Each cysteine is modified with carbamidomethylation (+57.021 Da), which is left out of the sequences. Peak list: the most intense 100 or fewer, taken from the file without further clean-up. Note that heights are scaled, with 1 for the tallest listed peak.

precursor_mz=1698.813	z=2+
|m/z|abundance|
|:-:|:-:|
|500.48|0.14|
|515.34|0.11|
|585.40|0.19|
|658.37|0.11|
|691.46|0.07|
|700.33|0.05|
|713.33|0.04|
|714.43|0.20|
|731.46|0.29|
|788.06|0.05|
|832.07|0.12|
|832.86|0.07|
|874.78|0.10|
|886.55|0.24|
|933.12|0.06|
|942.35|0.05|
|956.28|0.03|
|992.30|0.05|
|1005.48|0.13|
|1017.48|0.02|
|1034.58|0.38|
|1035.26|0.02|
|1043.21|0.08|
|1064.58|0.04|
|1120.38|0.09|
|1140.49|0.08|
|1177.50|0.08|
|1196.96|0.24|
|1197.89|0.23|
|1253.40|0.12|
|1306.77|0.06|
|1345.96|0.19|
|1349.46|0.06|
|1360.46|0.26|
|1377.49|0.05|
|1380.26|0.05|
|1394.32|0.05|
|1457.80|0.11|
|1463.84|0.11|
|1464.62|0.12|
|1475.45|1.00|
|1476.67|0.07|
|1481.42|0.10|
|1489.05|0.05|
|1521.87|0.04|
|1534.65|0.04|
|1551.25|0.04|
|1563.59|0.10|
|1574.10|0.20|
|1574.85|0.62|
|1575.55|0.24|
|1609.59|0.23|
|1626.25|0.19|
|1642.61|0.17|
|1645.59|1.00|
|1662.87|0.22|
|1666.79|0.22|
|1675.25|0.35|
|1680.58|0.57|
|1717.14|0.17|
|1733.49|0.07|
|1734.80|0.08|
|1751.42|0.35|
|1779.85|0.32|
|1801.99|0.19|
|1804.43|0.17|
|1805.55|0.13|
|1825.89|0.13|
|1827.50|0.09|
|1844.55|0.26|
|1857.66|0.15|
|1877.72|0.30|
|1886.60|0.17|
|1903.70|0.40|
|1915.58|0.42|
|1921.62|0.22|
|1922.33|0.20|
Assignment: INEAFIEM(ox)ATTEDAQAAVDYYTTTPALVFGK
Match probability: 90%
PTMs: oxidation on M8
Explained intensity: 45%
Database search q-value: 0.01
Observed mass: 3395.611 Da
What each peak is:
832.07: y8
933.12: y9
1034.58: y10
1360.46: y12
1475.45: y13
1574.85: y14
1645.59: y15
1844.55: y17
1915.58: y18
1035.26: b9
1481.42: b13
1680.58: b15
1751.42: b16
1921.62: b18
713.33: y7-H2O
1349.46: b12-NH3
1534.65: b14-H2O
1733.49: b16-H2O
1804.43: b17-H2O
1903.70: b18-H2O

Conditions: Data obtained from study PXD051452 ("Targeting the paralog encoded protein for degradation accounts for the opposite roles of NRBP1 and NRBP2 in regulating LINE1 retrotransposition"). Sample from Homo sapiens. Sample details: strain: MCF-7; material: cells; extract: immunoprecipitate, in-gel trypsin digest. Digested with trypsin. Expect fragment mass errors of up to 0.5 m/z.